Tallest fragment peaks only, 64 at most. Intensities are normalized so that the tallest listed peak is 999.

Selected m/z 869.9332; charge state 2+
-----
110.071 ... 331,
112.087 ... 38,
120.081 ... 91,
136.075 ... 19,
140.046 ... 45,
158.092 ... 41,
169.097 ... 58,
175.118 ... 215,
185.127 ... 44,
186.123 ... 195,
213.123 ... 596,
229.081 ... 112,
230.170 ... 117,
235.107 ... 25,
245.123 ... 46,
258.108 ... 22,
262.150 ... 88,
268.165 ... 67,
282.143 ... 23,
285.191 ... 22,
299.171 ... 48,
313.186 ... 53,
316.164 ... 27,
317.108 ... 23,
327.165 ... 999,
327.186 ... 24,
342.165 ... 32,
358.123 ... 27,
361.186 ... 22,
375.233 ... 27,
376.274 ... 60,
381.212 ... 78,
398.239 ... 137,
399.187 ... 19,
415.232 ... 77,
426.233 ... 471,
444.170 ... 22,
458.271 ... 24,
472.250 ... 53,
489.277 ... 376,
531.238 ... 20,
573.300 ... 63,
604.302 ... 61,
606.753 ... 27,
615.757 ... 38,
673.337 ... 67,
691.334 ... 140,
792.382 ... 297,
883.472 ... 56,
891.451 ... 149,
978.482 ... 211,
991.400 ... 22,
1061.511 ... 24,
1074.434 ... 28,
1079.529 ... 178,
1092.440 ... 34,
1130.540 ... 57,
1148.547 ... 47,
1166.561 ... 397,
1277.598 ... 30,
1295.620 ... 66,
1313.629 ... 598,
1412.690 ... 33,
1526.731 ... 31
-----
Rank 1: (ac)-AVNVFSTSVTSDNLSR
Estimated confidence: 0.99
Close rivals: -
Molecular formula: C73H119N21O28; Monoisotopic mass: 1737.8533 Da; Precursor error: -0.9 ppm; Matched intensity: 76%; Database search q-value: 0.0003; Source protein: Microtubule-associated protein RP/EB family member 1 (NEMVEDRAFT_v1g196354, A7RFB4); Location: 2-17; Neutral mass: 1737.852 Da
Assignments:
-----
110.071 ... 331 n/a,
112.087 ... 38 Imm-R-NH3,
120.081 ... 91 Imm-F,
136.075 ... 19 n/a,
140.046 ... 45 n/a,
158.092 ... 41 y1-NH3,
169.097 ... 58 n/a,
175.118 ... 215 y1,
185.127 ... 44 a2,
186.123 ... 195 n/a,
213.123 ... 596 b2,
229.081 ... 112 n/a,
230.170 ... 117 n/a,
235.107 ... 25 internal FS,
245.123 ... 46 y2-NH3,
258.108 ... 22 n/a,
262.150 ... 88 y2,
268.165 ... 67 n/a,
282.143 ... 23 n/a,
285.191 ... 22 n/a,
299.171 ... 48 a3,
313.186 ... 53 internal VNV,
316.164 ... 27 n/a,
317.108 ... 23 internal SDN,
327.165 ... 999 b3,
327.186 ... 24 n/a,
342.165 ... 32 n/a,
358.123 ... 27 n/a,
361.186 ... 22 internal NVF,
375.233 ... 27 y3,
376.274 ... 60 n/a,
381.212 ... 78 n/a,
398.239 ... 137 a4,
399.187 ... 19 n/a,
415.232 ... 77 n/a,
426.233 ... 471 b4,
444.170 ... 22 n/a,
458.271 ... 24 n/a,
472.250 ... 53 y4-NH3,
489.277 ... 376 y4,
531.238 ... 20 n/a,
573.300 ... 63 b5,
604.302 ... 61 y5,
606.753 ... 27 n/a,
615.757 ... 38 n/a,
673.337 ... 67 n/a,
691.334 ... 140 y6,
792.382 ... 297 y7,
883.472 ... 56 n/a,
891.451 ... 149 y8,
978.482 ... 211 y9,
991.400 ... 22 n/a,
1061.511 ... 24 y10-H2O,
1074.434 ... 28 n/a,
1079.529 ... 178 y10,
1092.440 ... 34 n/a,
1130.540 ... 57 n/a,
1148.547 ... 47 y11-H2O,
1166.561 ... 397 y11,
1277.598 ... 30 n/a,
1295.620 ... 66 y12-H2O,
1313.629 ... 598 y12,
1412.690 ... 33 y13,
1526.731 ... 31 y14
-----

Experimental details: Sample species: Nematostella vectensis. Conditions of this sample: material: decellularized mesoglea (extracellular matrix). Proteolysis: trypsin. The data come from Q Exactive.